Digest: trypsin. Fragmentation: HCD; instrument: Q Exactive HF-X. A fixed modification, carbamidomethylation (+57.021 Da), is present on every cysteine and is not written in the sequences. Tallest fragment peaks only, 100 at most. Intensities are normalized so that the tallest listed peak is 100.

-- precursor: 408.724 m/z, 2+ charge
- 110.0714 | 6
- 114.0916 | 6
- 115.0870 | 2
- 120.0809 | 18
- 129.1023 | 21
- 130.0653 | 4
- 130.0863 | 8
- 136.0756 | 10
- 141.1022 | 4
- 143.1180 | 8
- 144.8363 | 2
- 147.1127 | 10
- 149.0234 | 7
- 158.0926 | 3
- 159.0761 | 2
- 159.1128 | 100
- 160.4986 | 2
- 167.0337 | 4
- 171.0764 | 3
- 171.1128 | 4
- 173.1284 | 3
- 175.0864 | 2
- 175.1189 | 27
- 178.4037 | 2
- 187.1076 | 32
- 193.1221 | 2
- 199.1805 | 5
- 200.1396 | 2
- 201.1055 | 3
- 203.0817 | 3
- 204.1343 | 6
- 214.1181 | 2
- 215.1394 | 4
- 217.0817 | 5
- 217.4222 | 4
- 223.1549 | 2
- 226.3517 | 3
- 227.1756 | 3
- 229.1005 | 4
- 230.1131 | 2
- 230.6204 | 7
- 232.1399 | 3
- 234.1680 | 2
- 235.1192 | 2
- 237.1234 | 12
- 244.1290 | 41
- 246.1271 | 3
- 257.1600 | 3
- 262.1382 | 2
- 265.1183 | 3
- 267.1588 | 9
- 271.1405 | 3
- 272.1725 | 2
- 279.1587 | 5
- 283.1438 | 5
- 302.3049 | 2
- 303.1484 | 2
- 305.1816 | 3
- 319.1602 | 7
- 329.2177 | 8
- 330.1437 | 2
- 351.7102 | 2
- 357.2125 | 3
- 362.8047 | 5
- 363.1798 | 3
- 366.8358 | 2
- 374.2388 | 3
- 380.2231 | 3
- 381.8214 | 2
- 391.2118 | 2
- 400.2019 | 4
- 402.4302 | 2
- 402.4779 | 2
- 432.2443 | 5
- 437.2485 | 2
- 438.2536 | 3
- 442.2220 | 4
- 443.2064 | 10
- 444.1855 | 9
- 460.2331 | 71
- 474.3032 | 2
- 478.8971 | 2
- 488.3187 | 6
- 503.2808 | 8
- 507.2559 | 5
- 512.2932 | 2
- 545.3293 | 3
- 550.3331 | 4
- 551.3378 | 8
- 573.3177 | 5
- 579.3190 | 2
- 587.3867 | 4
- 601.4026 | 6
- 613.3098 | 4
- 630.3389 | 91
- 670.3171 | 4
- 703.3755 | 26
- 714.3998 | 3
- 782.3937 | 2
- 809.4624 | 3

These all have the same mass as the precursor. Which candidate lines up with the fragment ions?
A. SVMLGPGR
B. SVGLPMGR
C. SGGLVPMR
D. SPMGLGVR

B. b and y ions matched: 4 for A, 10 for B, 1 for C and 1 for D.

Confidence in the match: firm
Ions assigned: 143.1180 is int GL-CO | 158.0926 is y1-NH3 | 159.1128 is a2 | 171.1128 is int GL | 175.1189 is y1 | 187.1076 is b2 | 201.1055 is int PM-CO | 229.1005 is int PM | 230.6204 is y4^2 | 232.1399 is y2 | 244.1290 is b3 | 329.2177 is a4 | 357.2125 is b4 | 363.1798 is y3 | 442.2220 is y4-H2O | 443.2064 is y4-NH3 | 460.2331 is y4 | 573.3177 is y5 | 613.3098 is y6-NH3 | 630.3389 is y6